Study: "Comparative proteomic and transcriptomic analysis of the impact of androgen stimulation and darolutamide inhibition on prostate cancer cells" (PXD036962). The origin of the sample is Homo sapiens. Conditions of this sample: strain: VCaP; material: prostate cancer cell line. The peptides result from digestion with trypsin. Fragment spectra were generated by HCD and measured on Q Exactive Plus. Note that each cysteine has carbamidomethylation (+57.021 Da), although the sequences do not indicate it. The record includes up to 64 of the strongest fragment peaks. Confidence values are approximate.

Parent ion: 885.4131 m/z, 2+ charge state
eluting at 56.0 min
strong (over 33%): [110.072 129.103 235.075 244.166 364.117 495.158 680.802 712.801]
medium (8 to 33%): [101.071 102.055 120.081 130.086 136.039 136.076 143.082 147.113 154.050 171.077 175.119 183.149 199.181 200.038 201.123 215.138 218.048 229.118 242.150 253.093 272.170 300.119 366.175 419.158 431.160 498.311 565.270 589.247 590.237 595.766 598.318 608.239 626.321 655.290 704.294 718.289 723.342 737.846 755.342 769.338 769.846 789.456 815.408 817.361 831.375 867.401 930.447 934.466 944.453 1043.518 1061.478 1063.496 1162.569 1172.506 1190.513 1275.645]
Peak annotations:
598.318,y5
934.466,y8 +HQA
1063.496,y9 +E
1162.569,y10 +V
1275.645,y11 +L
235.075,b2 +SM[Oxidation]
364.117,b3 +E
495.158,b4 +M
608.239,b5 +L
1172.506,b10
655.290,b11^2 +H
712.801,b12^2 +D
769.338,b13^2 +I
102.055,y1-H2O
215.138,y2-H2O
171.077,b2-CH4SO
300.119,b3-CH4SO
431.160,b4-CH4SO
590.237,b5-H2O
704.294,b12-NH3^2
817.361,b14-NH3^2
366.175,int(VEH)
101.071,imm. Q
110.072,imm. H
769.846,b13^2 iso1
Sequence: SM[Oxidation]EMLVEHQAHDILT
P(correct): 99%
Monoisotopic mass: 1768.8124 Da
Matched intensity: 45%
Backbone bonds with an ion: 10 of 14
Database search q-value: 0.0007
Source protein: 26S proteasome non-ATPase regulatory subunit 13 (PSMD13, Q9UNM6)
Protein positions: 362-376
Taxon: Homo sapiens
Precursor neutral mass: 1768.812 Da